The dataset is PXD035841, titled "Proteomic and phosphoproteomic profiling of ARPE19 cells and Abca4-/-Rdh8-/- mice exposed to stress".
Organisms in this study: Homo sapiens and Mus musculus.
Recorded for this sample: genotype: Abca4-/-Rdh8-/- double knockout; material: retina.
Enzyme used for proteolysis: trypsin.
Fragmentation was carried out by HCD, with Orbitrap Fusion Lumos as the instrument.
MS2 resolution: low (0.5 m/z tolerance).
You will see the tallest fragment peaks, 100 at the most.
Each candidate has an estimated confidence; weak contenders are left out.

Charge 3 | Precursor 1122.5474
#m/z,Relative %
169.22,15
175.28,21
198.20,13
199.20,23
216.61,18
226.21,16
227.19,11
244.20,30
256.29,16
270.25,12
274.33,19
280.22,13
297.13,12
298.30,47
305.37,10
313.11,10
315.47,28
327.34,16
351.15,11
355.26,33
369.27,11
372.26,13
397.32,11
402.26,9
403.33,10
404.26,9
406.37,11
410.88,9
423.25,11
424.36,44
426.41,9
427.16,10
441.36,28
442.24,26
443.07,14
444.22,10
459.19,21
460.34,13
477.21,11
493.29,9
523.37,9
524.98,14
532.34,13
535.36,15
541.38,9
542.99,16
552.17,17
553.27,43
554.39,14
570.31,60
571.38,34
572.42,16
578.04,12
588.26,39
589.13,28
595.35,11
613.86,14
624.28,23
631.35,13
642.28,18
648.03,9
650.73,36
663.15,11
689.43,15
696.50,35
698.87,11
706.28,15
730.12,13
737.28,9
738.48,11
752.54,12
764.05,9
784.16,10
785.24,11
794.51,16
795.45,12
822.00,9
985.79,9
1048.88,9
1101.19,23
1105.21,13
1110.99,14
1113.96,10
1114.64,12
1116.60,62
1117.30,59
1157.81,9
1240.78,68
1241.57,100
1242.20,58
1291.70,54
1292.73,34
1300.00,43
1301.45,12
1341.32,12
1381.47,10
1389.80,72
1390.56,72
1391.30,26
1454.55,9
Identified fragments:
y23++ 1241.57
y26++ 1389.80
b6-H2O 570.31
y24++ 1291.70
y11 1300.00
b6 588.26
y11++ 650.73
b4-NH3 355.26
b2 244.20
b3 315.47
b5-H2O 441.36
y1 175.28
b5 459.19
y2 274.33
b2-H2O 226.21
y6 794.51
y5 631.35
y4 532.34
b4 372.26
y25++ 1341.32
y20++ 1113.96
y3 403.33
y27++ 1454.55
Leading candidate: QDAGSEPVTPASLAALQSDVQ[Deamidated]PVGHDYVEEVR
Reliability: tentative
Other contenders: QDAGSEPVTPASLAALQ[Deamidated]SDVQPVGHDYVEEVR, doubtful; QDAGSEPVTPASLAALQSDVQPVGHDYVEEVR picked at isotope +1, doubtful
Source protein: Zinc finger RNA-binding protein (Zfr, O88532)
Location: 542-573
Protein's organism: Mus musculus
Observed mass: 3364.620 Da